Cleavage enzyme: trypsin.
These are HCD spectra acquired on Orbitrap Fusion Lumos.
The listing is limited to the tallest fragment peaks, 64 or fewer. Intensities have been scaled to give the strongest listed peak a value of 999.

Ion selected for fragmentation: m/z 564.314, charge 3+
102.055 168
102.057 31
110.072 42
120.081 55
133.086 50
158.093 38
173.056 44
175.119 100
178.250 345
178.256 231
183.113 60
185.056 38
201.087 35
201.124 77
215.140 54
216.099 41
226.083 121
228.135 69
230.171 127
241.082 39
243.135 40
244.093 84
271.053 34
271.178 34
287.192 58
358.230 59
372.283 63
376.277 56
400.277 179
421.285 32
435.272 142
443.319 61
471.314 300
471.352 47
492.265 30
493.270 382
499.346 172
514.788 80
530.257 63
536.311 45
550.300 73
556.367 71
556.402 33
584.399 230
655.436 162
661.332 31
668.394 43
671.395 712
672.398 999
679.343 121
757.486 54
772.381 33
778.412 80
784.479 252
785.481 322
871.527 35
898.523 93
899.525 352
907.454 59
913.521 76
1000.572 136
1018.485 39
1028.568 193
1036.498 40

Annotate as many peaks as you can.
{"b3+": 471.314, "b6+": 784.479, "b4+": 584.399, "Imm-E": 102.055, "b5+": 655.436, "y3+": 435.272, "tag ion": 230.171, "y5+": 679.343, "y1+": 175.119, "y6+": 778.412, "b7+": 913.521, "y4+": 550.300, "a3+": 443.319, "y7+": 907.454, "b2+": 358.230, "Imm-F": 120.081, "y8+": 1036.498, "y8-H2O+": 1018.485, "y1-NH3+": 158.093, "y2-NH3+": 271.178, "a4+": 556.402, "y5-H2O+": 661.332}

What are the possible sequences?
[+229.1629]-AGLLAEEVEDFLR
How sure: 0.99

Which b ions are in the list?
b2, b3, b4, b5, b6 and b7.

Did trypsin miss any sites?
There are none.

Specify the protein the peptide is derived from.
Pyridoxal phosphate homeostasis protein (Dhaf_4047, B8FT41), residues 133 to 145.

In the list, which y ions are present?
y1, y3, y4, y5, y6, y7 and y8.